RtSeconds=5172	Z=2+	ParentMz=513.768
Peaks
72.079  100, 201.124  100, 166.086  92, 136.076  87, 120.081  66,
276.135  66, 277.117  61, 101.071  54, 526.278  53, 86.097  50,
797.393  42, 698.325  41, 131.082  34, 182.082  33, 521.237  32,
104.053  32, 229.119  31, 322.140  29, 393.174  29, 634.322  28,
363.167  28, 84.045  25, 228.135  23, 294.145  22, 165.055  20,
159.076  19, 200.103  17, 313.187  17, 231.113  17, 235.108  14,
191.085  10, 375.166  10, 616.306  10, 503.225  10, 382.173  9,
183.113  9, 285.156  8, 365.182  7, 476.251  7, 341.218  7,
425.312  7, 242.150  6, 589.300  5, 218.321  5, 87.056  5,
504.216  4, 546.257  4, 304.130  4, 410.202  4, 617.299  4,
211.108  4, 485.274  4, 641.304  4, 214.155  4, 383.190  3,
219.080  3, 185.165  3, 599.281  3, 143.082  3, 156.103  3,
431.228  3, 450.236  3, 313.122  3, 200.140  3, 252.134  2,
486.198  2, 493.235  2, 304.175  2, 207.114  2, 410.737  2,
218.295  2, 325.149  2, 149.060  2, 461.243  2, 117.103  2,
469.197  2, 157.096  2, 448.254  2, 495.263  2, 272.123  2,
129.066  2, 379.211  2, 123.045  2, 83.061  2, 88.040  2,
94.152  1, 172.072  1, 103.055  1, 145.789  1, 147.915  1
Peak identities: 166.086 -> y1; 294.145 -> y2; 159.076 -> b2; 322.140 -> b3; 393.174 -> b4; 521.237 -> b5; 634.322 -> b6; 276.135 -> y2-H2O; 277.117 -> y2-NH3; 304.130 -> b3-H2O; 375.166 -> b4-H2O; 503.225 -> b5-H2O; 616.306 -> b6-H2O; 617.299 -> b6-NH3; 131.082 -> a2; 365.182 -> a4; 200.103 -> internal AQ; 200.140 -> internal VQ-CO; 207.114 -> internal AY-CO; 214.155 -> internal QI-CO; 228.135 -> internal VQ; 235.108 -> internal AY; 242.150 -> internal QI; 313.187 -> internal AQI; 341.218 -> internal QIV; 363.167 -> internal YAQ; 476.251 -> internal YAQI; 72.079 -> immonium V; 84.045 -> immonium Q-NH3; 86.097 -> immonium L/I; 101.071 -> immonium Q; 120.081 -> immonium F; 136.076 -> immonium Y
Call: SAYAQIVQF 0.99
PTMs: none
Elemental formula: C48H71N11O14
Calculated mass: 1025.5182 Da
Backbone bonds with an ion: 7 of 8
Organism: Homo sapiens
Observed mass: 1025.521 Da

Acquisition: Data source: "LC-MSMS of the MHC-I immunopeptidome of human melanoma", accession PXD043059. Organism of origin: Homo sapiens. Sample conditions: extract: MHC class I immunoprecipitated peptides. Protease treatment was omitted before the peptides were measured. The data come from orbitrap.